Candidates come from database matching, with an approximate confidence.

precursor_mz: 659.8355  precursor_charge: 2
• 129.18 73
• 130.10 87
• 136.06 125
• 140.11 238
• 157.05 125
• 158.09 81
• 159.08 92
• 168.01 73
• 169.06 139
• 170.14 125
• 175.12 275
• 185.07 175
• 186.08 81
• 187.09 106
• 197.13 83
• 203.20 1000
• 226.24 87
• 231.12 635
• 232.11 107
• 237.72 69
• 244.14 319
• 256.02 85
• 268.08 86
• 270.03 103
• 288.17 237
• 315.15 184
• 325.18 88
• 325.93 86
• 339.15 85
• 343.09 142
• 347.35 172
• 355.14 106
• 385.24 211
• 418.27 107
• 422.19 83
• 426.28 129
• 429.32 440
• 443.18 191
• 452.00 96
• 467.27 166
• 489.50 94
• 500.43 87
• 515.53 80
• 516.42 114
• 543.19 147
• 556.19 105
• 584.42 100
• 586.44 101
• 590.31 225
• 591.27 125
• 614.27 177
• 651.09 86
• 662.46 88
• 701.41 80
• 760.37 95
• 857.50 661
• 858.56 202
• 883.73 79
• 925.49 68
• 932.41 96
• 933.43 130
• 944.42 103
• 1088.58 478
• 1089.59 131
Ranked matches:
#1 TEGSSPVAFQAPK: very high, 99%
Mods: none
Intensity explained: 54%
Backbone bonds with an ion: 9 of 12
Explained peaks: 244.14 y2; 315.15 y3; 443.18 y4; 590.31 y5; 760.37 y7; 857.50 y8; 429.32 y8^2; 944.42 y9; 516.42 y10^2; 1088.58 y11; 231.12 b2; 288.17 b3; 129.18 y1-18; 130.10 y1-17; 226.24 y2-18; 426.28 y4-17; 270.03 b3-18; 203.20 a2; 701.41 a8; 651.09 p-18^2; 858.56 y8 iso1; 1089.59 y11 iso1

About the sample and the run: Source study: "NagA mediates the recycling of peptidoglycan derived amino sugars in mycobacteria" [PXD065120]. organism=Mycolicibacterium smegmatis. Sample details: material: whole cells; medium: Middlebrook 7H9; time: mid-exponential phase (OD600 0.8); genotype: wild type. Enzyme used for proteolysis: trypsin. MS/MS acquired on Orbitrap Fusion. MS2 resolution: low (0.5 m/z tolerance).